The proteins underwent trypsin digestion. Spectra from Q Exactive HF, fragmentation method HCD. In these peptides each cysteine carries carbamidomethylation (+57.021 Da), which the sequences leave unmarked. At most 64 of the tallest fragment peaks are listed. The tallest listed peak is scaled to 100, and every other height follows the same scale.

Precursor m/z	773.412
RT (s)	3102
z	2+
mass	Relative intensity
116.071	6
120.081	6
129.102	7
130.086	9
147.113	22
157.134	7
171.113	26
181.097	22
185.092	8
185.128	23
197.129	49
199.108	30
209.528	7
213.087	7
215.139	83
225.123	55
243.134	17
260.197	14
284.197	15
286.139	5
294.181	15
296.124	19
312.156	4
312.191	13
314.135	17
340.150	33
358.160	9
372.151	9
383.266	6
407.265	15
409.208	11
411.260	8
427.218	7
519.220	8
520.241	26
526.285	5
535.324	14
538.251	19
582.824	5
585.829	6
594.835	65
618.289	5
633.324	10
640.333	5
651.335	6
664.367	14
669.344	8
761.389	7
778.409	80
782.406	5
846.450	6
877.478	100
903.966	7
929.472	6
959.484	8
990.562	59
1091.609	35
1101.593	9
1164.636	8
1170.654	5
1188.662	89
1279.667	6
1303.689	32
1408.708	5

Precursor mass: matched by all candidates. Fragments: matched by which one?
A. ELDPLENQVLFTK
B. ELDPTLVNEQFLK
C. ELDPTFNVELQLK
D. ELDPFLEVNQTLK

Answer: B
Per candidate, the matched b and y ions number 7 for A, 15 for B, 9 for C and 8 for D.

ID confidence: 0.99
Labelled peaks: 877.478 is y(7) | 1188.662 is y(10) | 215.139 is a(2) | 778.409 is y(6) | 594.835 is y(10)(2+) | 990.562 is y(8) | 225.123 is b(2)-H2O | 1091.609 is y(9) | 340.150 is b(3)-H2O | 1303.689 is y(11) | 199.108 is internal PT | 171.113 is internal PT-CO | 181.097 is internal PT-H2O | 147.113 is y(1) | 538.251 is b(5)-H2O | 296.124 is internal DPT-H2O | 243.134 is b(2) | 314.135 is internal DPT | 407.265 is y(3) | 294.181 is internal PTL-H2O | 535.324 is y(4) | 260.197 is y(2) | 664.367 is y(5) | 312.191 is internal PTL | 358.160 is b(3) | 372.151 is internal NEQ | 130.086 is y(1)-NH3 | 519.220 is internal NEQF | 411.260 is internal PTLV | 185.092 is internal DP-CO | 669.344 is b(6) | 761.389 is y(6)-NH3 | 427.218 is internal LDPT | 129.102 is y(1)-H2O | 213.087 is internal DP | 651.335 is b(6)-H2O | 585.829 is y(10)-H2O(2+) | 120.081 is immonium F | 1170.654 is y(10)-H2O